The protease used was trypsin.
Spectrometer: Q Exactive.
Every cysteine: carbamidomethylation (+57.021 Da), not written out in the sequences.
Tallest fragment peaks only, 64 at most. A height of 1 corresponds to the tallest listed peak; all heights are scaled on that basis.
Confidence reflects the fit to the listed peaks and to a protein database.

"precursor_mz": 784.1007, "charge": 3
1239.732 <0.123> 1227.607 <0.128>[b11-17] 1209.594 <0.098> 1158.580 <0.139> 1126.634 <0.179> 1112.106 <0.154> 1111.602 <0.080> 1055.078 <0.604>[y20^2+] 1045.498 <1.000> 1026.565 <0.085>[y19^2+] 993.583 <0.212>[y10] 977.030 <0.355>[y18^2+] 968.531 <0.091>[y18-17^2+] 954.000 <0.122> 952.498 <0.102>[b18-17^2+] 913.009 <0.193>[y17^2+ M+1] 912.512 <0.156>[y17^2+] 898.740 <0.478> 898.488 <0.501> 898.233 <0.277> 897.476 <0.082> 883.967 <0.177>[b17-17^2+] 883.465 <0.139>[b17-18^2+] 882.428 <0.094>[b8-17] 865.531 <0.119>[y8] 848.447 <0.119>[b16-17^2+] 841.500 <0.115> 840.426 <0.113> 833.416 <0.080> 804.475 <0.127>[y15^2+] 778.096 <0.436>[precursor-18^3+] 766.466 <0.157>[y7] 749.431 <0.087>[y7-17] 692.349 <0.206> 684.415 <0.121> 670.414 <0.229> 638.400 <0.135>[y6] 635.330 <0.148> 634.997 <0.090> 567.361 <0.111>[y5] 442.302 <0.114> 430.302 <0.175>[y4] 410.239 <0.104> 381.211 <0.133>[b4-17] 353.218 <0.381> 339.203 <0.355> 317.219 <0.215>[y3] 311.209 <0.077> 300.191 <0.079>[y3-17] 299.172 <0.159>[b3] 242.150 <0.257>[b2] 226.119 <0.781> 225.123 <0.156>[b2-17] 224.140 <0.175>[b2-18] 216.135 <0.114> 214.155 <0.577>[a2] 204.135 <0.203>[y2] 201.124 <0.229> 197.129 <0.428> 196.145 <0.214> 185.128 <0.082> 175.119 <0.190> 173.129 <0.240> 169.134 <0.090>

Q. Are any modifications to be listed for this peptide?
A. None to report.

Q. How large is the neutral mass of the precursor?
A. 2349.280 Da [(m/z − 1.00728) × 3].

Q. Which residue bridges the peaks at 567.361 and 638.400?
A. Subtraction gives 71.039, which matches the residue mass of alanine (A) (71.037).

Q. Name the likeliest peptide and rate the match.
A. QLGVETDRPFTLGAVQAHLLGK 99%
Another precursor seems to contribute: IAPQIPDGDMLELR, 2+, precursor 784.41. Ions: 175.119 (y1); 185.128 (b2); 410.239 (b4); 833.416 (y7); 1045.498 (y9); 1158.580 (y10)